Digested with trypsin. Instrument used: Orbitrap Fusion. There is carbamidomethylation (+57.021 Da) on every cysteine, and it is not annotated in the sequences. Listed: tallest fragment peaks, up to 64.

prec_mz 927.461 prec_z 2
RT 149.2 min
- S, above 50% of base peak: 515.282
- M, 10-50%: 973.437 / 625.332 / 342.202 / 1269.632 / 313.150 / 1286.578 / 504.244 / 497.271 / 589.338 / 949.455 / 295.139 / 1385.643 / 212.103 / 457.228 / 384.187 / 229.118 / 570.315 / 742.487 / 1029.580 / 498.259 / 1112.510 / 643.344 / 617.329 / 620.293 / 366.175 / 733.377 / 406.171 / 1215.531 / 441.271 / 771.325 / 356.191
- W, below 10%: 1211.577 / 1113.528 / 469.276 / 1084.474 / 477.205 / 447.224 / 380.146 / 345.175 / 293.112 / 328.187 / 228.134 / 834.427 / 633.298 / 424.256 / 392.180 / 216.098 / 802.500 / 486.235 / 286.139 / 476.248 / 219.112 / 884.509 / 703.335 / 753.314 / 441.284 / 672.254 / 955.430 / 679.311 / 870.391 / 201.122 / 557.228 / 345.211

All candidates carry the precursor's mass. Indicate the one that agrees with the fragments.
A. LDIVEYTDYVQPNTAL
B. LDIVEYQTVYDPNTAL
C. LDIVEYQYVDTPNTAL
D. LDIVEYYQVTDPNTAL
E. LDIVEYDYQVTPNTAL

A, which is LDIVEYTDYVQPNTAL.

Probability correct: 99%
Fragment annotation: 201.122 [a2] | 229.118 [b2] | 295.139 [internal-PNT-H2O] | 313.150 [internal-PNT] | 328.187 [internal-DIV] | 342.202 [b3] | 380.146 [internal-YTD] | 384.187 [internal-PNTA] | 392.180 [internal-VEY] | 441.271 [b4] | 457.228 [internal-DIVE] | 497.271 [y5-H2O] | 498.259 [y5-NH3] | 515.282 [y5] | 570.315 [b5] | 625.332 [y6-H2O] | 643.344 [y6] | 733.377 [b6] | 834.427 [b7] | 949.455 [b8] | 1112.510 [b9] | 1211.577 [b10]